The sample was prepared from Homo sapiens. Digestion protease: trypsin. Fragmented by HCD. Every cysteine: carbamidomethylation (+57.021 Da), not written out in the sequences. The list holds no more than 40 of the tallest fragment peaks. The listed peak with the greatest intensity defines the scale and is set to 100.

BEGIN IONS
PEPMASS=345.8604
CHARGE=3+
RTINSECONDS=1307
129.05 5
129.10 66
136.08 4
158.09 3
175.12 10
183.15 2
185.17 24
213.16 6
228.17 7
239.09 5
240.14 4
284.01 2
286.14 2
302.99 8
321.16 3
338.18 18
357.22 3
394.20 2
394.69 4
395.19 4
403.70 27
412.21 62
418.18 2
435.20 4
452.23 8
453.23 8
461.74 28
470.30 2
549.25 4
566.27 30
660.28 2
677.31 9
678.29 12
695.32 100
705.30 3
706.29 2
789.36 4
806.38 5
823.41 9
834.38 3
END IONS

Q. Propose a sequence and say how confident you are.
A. LVKENNYR - 99%

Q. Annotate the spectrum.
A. {"136.08": "immonium Y", "158.09": "y1-NH3", "175.12": "y1", "185.17": "a2", "213.16": "b2", "228.17": "VK internal", "321.16": "y2-NH3", "338.18": "y2", "357.22": "VKE internal", "403.70": "y6-NH3^2", "412.21": "y6^2", "435.20": "y3-NH3", "452.23": "y3", "453.23": "y7-NH3^2", "461.74": "y7^2", "470.30": "b4", "549.25": "y4-NH3", "566.27": "y4", "677.31": "y5-H2O", "678.29": "y5-NH3", "695.32": "y5", "806.38": "y6-NH3", "823.41": "y6"}

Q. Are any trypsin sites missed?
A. missed=1; after K3.

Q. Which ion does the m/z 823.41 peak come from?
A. m/z: 823.41 | Ion: y6 | Description: the last 6 residues (KENNYR), charge 1+